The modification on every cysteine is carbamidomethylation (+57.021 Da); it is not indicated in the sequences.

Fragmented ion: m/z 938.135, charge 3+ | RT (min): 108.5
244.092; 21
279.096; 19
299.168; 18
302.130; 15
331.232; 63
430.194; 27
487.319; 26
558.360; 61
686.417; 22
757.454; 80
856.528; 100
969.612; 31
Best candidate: VSDQIDYLTASEENDYIVAQAGVALK
Probability correct: 90%
Modified residues: none; Backbone bonds with an ion: 9 of 25; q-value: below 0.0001; Observed mass: 2811.383 Da
Assigned peaks:
internal DQ 244.092
internal DY 279.096
internal VAQ 299.168
b3+ 302.130
y3+ 331.232
b4+ 430.194
y5+ 487.319
y6+ 558.360
y7+ 686.417
y8+ 757.454
y9+ 856.528
y10+ 969.612

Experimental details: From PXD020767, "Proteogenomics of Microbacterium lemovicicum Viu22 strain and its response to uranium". This one is from Microbacterium sp. LEw-1055. Sample details: strain: Viu22. Digestion protease: trypsin. For these measurements the instrument was Q Exactive HF.